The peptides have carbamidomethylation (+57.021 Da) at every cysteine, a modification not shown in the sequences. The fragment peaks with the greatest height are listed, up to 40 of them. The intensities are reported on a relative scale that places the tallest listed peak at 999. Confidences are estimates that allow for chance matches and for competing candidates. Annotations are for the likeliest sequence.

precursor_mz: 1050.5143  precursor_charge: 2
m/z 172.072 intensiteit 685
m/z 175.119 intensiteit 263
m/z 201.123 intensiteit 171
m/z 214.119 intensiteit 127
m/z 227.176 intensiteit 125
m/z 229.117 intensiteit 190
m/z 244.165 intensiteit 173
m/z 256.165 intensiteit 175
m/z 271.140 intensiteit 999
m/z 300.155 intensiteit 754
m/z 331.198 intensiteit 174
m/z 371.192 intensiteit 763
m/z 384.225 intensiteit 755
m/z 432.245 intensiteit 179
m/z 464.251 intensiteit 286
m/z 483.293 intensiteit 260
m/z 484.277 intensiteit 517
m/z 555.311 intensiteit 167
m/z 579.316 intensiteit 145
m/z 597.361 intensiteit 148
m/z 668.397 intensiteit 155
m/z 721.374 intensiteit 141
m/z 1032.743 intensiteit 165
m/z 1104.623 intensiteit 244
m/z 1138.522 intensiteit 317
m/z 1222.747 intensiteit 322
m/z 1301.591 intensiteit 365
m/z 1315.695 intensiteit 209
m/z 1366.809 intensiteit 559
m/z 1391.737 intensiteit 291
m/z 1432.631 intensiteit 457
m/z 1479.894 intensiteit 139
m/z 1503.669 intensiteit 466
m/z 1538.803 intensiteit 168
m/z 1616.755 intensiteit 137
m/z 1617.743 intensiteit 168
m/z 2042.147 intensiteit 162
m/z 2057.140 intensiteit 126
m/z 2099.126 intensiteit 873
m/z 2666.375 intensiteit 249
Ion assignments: 244.165 y2 | 331.198 y3 | 432.245 y4 | 579.316 y5 | 1138.522 y10 | 1301.591 y11 | 1432.631 y12 | 1503.669 y13 | 1616.755 y14 | 229.117 b2 | 300.155 b3 | 371.192 b4 | 484.277 b5 | 597.361 b6 | 668.397 b7 | 201.123 a2 | 227.176 internal-IL | 256.165 internal-LAA
First choice: DLAAILAMYSDDIEFTSPK
Conf.: very high
Mods: none; Elemental formula: C94H146N20O32S; Precursor error: +0.4 ppm; Share of listed intensity explained: 42%; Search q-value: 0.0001

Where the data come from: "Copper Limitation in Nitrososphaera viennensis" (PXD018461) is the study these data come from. Sample organism: Nitrososphaera viennensis EN76. Conditions of this sample: strain: EN76; material: cells; treatment: copper limitation (TETA chelator); time: 13 days; extract: TRIzol protein extract. The protease here was trypsin. Spectrometer: Q Exactive Plus. These are deconvoluted peaks, so an ion of higher charge, the precursor included, can appear at its 1+ m/z.